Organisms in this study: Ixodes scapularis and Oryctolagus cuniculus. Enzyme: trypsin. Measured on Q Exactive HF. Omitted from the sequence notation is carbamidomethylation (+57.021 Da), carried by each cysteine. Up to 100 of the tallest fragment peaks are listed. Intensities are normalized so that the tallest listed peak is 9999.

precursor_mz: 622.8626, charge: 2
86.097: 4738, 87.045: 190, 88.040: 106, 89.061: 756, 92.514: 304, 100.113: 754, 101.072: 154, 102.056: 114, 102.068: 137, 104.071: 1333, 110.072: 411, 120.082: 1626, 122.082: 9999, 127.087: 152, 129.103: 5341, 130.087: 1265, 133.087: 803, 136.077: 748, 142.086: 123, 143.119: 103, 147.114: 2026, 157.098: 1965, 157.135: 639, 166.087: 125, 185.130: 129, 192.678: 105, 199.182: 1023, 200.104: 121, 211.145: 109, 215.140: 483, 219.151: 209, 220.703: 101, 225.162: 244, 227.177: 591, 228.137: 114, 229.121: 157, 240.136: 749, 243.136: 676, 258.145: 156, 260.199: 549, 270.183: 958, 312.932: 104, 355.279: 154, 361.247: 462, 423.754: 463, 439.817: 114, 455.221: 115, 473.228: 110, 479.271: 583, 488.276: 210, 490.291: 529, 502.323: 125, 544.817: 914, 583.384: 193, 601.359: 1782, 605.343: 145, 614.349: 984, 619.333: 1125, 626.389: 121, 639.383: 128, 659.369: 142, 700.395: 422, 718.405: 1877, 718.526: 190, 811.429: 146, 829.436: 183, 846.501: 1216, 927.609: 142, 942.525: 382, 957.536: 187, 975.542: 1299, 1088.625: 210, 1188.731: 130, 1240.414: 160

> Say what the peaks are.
{"y1+ +K": 147.114, "y2+ +I": 260.199, "y3+ +T": 361.247, "y4+ +E": 490.291, "y5+ +E": 619.333, "y6+ +V": 718.405, "y7+ +K": 846.501, "y7++": 423.754, "y8+ +E": 975.542, "y8++": 488.276, "y9+ +L": 1088.625, "y9++": 544.817, "b1+ +[+43.0058]-I": 157.098, "b2+ +L": 270.183, "b5+ +EKV": 626.389, "y1-NH3+": 130.087, "y6-H2O+": 700.395, "y8-H2O+": 957.536, "y8-H2O++": 479.271, "a1+": 129.103, "prec-NH3++": 614.349, "internal TI": 215.140, "internal VE": 229.121, "internal EK-H2O": 240.136, "internal LE": 243.136, "internal EK": 258.145, "internal EETI": 473.228, "immonium L/I": 86.097, "immonium E": 102.056}

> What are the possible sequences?
[+43.0058]-ILEKVEETIK (good)